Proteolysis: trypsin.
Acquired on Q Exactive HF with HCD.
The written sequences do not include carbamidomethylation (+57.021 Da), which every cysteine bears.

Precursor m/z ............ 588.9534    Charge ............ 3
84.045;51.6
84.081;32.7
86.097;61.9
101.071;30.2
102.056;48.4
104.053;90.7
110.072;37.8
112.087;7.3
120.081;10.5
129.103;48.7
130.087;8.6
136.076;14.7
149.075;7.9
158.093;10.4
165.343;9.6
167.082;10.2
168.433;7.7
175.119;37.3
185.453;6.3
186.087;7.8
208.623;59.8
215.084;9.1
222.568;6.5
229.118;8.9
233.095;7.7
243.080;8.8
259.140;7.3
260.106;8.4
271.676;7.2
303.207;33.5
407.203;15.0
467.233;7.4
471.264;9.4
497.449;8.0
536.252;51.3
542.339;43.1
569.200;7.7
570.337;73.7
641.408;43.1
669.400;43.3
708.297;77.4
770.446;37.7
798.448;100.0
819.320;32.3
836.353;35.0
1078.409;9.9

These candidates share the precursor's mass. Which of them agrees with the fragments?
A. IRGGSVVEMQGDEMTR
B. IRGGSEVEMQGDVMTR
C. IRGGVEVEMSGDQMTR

The answer is A. Matching the b and y ions to the spectrum gives 9 for A, 3 for B and 2 for C.

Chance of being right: 0.99
Fragment ions: imm(E-H2O) = 84.045, imm(L/I) = 86.097, imm(Q) = 101.071, imm(E) = 102.056, imm(M) = 104.053, imm(R-NH3) = 112.087, y1-NH3+ = 158.093, y1+ = 175.119, internal QG = 186.087, internal MT-H2O = 215.084, internal VE = 229.118, internal MT = 233.095, y2-NH3+ = 259.140, internal MQ = 260.106, y3+ = 407.203, b5+ = 471.264, y4+ = 536.252, a6+ = 542.339, b6+ = 570.337, a7+ = 641.408, b7+ = 669.400, y6+ = 708.297, a8+ = 770.446, b8+ = 798.448, y7-NH3+ = 819.320, y7+ = 836.353, y9-H2O+ = 1078.409